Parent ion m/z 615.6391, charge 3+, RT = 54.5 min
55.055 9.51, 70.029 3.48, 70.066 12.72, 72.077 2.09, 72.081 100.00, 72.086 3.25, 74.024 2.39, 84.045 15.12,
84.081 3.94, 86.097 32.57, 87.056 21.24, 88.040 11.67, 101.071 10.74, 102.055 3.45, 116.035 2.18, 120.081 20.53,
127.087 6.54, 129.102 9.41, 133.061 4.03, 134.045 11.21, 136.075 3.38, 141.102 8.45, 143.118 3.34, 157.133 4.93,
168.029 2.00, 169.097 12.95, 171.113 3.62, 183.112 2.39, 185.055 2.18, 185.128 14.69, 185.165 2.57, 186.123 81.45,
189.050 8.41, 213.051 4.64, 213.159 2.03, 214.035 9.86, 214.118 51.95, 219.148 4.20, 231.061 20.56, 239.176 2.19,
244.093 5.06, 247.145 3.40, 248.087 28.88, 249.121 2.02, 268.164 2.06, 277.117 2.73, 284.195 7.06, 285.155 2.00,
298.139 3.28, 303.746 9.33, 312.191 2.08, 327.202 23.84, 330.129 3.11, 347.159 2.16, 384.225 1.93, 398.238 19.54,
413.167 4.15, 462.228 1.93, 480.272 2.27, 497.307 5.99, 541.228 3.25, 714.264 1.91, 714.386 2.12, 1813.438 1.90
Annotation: 134.045 y1 +D | 248.087 y2 +N | 347.159 y3 +V | 214.118 b2 +NV | 327.202 b3 +L | 398.238 b4 +A | 497.307 b5 +V | 116.035 y1-H2O | 231.061 y2-NH3 | 330.129 y3-NH3 | 87.056 a1 | 186.123 a2 | 141.102 internal PA-CO | 143.118 internal AV-CO | 157.133 internal LA-CO | 169.097 internal PA | 171.113 internal AV | 185.128 internal LA | 185.165 internal VL-CO | 213.159 internal VL | 219.148 internal VF-CO | 244.093 internal DQ | 247.145 internal VF | 249.121 internal FE-CO | 277.117 internal FE | 284.195 internal VLA | 298.139 internal PAE | 413.167 internal PAED | 70.066 imm. P | 72.081 imm. V | 84.045 imm. E-H2O | 84.081 imm. K-NH3 | 86.097 imm. L/I | 88.040 imm. D | 101.071 imm. Q | 102.055 imm. E | 120.081 imm. F
Putative peptide: NVLAVFEGKPAEDQVND
Conf.: 0.90
Modified residues: none
Elemental formula: C80H125N21O29
Calculated mass: 1843.8952 Da
Matched intensity: 84%
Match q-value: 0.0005
Protein match: S-adenosyl-L-homocysteine hydrolase NAD binding domain-containing protein (FTRO_0060500, A0A3F3H1Z2)
Position in protein: 294-310
Organism: Fructobacillus tropaeoli
Neutral mass: 1843.895 Da
Order taken from the database: N1-V2, F6-Q14

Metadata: Biological source: Fructobacillus tropaeoli. Recorded for this sample: strain: CRL 2034; material: cell-free extract; medium: MRSf; time: 24 h growth; extract: size-exclusion chromatography selenium peak fraction, trypsin digest. Proteolysis was carried out with trypsin. Instrument: Q Exactive HF (fragmentation by HCD).